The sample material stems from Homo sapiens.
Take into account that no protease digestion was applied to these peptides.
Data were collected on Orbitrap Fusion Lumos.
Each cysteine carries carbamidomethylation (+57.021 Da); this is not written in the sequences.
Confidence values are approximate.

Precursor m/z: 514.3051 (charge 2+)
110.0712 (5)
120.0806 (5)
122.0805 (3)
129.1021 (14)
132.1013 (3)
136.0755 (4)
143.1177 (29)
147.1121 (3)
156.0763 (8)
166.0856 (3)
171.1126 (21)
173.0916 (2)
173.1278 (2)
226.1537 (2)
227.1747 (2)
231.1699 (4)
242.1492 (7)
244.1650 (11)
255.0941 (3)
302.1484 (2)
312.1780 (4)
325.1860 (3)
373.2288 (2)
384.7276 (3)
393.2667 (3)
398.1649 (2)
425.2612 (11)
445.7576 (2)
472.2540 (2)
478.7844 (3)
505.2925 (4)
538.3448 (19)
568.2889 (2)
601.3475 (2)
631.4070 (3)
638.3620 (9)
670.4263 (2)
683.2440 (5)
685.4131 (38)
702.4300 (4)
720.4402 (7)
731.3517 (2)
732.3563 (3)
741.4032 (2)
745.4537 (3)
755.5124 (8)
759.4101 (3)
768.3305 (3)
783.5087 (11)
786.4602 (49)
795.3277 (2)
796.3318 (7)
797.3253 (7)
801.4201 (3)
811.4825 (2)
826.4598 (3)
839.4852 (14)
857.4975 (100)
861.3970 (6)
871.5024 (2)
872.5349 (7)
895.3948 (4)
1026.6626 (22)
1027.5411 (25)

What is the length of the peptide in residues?
Residue count: 9.

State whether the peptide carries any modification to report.
No, none.

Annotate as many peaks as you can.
[(156.0763, "y1"), (312.1780, "y2"), (425.2612, "y3"), (538.3448, "y4"), (685.4131, "y5"), (786.4602, "y6"), (857.4975, "y7"), (478.7844, "y8(2+)"), (171.1126, "b2"), (242.1492, "b3"), (872.5349, "b8"), (384.7276, "y6-H2O(2+)"), (839.4852, "y7-H2O"), (325.1860, "b4-H2O"), (472.2540, "b5-H2O"), (143.1177, "a2"), (173.0916, "internal AT"), (227.1747, "internal LI"), (110.0712, "imm H"), (120.0806, "imm F")]

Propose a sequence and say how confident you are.
1. AVATFLIRH (99%)

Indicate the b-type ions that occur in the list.
b2, b3 and b8.

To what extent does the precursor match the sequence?
Referenced to the computed m/z of 514.3060, the error is -1.8 ppm.

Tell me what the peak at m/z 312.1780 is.
That's y2 at m/z 312.1780, in other words the last 2 residues (RH), charge 1+.